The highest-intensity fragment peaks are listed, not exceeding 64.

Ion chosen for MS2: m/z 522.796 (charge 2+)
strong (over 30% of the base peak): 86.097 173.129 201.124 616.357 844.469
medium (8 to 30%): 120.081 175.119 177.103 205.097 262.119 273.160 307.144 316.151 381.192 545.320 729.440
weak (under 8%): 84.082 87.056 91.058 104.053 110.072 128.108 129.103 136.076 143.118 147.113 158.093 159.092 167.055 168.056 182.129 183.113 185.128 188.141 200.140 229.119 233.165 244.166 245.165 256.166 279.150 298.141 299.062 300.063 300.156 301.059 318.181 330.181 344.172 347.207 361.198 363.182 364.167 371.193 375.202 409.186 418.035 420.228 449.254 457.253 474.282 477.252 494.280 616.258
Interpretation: SLDLAALWR
Match confidence: high, 99%
Modified residues: none; Elemental formula: C48H77N13O13; Bonds covered: 7 of 8; Protein match: Cell division protein FtsX (Pden_2016, A1B3L4); Position in protein: 8-16; Species: Paracoccus denitrificans; Precursor neutral mass: 1043.577 Da; Order not fixed by the main ion series: S1-L2
Annotated peaks: imm. L/I 86.097, y1-NH3 158.093, imm. W 159.092, a2 173.129, y1 175.119, b2-H2O 183.113, int LA 185.128, b2 201.124, int LD 229.119, int LAA 256.166, b3-H2O 298.141, int DLA 300.156, b3 316.151, y2-NH3 344.172, y2 361.198, int DLAA 371.193, y3-NH3 457.253, y3 474.282, y4 545.320, y5 616.357, y6 729.440, y7 844.469

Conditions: The sample comes from Paracoccus denitrificans PD1222. Proteins were digested with trypsin. For these measurements the instrument was Q Exactive.